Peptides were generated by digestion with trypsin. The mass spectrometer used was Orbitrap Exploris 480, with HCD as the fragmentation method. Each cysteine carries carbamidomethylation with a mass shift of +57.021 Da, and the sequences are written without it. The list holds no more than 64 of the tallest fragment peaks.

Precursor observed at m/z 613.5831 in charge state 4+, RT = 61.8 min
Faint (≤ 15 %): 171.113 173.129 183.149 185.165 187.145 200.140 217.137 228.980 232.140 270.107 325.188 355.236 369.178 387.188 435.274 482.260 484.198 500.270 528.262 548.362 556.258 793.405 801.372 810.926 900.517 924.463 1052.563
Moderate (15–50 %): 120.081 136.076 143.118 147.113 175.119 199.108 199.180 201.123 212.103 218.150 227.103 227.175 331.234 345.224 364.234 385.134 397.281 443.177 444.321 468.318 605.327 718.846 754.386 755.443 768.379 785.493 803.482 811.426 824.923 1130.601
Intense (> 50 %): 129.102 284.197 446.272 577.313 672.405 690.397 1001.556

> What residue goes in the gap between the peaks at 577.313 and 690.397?
The gap comes to 113.084. The residue that fits is leucine or isoleucine (L/I), residue mass 113.084.

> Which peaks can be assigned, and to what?
175.119 y1
199.180 a2
227.175 b2
232.140 y2
270.107 PGD internal
345.224 y3
364.234 b3
385.134 PGDD internal
435.274 b4
446.272 y4
548.362 b5
577.313 y5
690.397 y6
718.846 b13^2+
768.379 b14^2+
803.482 y7
824.923 b15^2+
924.463 b8
1052.563 b9
1130.601 b21-NH3^2+

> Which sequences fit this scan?
IIHAIDNM(ox)KPGDDVILIMTLGR
Confidence in the match: 0.99
Competing matches: n/a

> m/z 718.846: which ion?
m/z 718.846 represents b13^2+, namely the first 13 residues (IIHAIDNMKPGDD), charge 2+.

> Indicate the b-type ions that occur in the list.
b2, b3, b4, b5, b8, b9, b13, b14 and b15.